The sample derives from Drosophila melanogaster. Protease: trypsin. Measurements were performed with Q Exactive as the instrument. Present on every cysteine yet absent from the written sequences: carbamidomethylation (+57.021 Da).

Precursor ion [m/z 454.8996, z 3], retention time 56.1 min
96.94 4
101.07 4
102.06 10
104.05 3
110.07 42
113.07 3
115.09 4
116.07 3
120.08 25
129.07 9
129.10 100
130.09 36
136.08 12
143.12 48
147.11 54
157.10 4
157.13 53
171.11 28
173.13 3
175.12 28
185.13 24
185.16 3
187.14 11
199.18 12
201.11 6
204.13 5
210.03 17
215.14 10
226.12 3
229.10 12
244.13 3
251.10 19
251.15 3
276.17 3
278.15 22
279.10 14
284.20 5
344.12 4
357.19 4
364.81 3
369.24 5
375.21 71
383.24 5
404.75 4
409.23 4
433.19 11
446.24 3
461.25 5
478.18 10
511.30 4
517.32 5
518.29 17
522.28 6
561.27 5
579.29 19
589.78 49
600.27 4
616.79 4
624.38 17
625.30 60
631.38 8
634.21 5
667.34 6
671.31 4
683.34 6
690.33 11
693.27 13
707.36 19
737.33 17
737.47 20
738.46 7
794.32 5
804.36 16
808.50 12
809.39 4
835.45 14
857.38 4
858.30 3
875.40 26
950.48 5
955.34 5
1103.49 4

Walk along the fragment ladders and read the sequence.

Precursor m/z = 454.8996, charge = 3+, neutral mass = 1361.677 Da.

y ladder, starting at 19.018 for water plus a proton, read from the C-terminus:
y1 147.11: +128.09 = K
y2 278.15: +131.04 = M
y3 375.21: +97.06 = P
y4 522.28: +147.07 = F
y5 579.29: +57.01 = G
y6 707.36: +128.07 = Q
y7 835.45: +128.09 = K
y8 950.48: +115.03 = D
Subtract the last y ion from the whole peptide (MH+): 412.20 = unidentified residues

Combined: [412.20]DKQGFPMK. These steps give only the mass of each gap.

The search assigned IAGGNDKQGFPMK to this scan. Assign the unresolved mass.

412.20 = IAGGN (calculated 412.207)
Its calculated mass is 1361.676 Da, and the precursor gives 1361.677.

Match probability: 99%
Fragment matches:
ion	m/z
y1-H2O	129.10
y3	375.21
y12++	625.30
y1	147.11
a2	157.13
y11++	589.78
y1-NH3	130.09
Imm-F	120.08
b2	185.13
y2	278.15
y5	579.29
y6	707.36
y7	835.45
int. PM	229.10
int. GFPM	433.19
y6-NH3	690.33
int. AG	129.07
int. PM-CO	201.11
y4	522.28
y10++	561.27
int. KQGF	461.25
y8	950.48
y3-H2O	357.19
int. GGND	344.12
Imm-Q	101.07
y12-NH3++	616.79
int. DK	244.13
Imm-M	104.05